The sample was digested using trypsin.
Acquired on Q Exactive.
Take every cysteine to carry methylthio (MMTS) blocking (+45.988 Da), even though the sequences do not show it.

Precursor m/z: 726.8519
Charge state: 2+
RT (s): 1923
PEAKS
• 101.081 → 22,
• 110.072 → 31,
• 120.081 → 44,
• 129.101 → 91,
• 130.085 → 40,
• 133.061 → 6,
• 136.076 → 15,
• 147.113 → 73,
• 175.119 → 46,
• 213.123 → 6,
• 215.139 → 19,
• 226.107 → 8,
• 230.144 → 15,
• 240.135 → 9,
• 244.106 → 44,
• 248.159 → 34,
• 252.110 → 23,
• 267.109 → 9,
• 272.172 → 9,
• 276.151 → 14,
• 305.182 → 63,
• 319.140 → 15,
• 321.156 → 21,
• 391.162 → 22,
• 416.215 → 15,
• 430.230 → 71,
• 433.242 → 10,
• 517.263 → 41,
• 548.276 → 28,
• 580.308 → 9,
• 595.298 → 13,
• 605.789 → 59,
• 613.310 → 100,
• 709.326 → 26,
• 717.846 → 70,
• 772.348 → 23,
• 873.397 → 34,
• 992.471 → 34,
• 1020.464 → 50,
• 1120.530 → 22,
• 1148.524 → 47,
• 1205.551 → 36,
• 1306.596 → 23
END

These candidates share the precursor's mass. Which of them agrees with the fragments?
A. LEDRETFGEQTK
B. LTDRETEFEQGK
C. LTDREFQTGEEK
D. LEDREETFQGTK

Final answer: D, LEDREETFQGTK. b and y ions matched in the spectrum: 6 for A, 4 for B, 4 for C and 13 for D.

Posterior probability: 0.99
Assigned peaks: {"120.081": "imm. F", "129.101": "y(1)-H2O", "130.085": "y(1)-NH3", "147.113": "y(1)", "215.139": "a(2)", "248.159": "y(2)", "305.182": "y(3)", "416.215": "y(4)-NH3", "433.242": "y(4)", "548.276": "y(9)++", "580.308": "y(5)", "605.789": "y(10)++", "717.846": "parent-H2O++", "772.348": "b(6)", "873.397": "b(7)", "992.471": "a(8)", "1020.464": "b(8)", "1120.530": "a(9)", "1148.524": "b(9)", "1205.551": "b(10)", "1306.596": "b(11)"}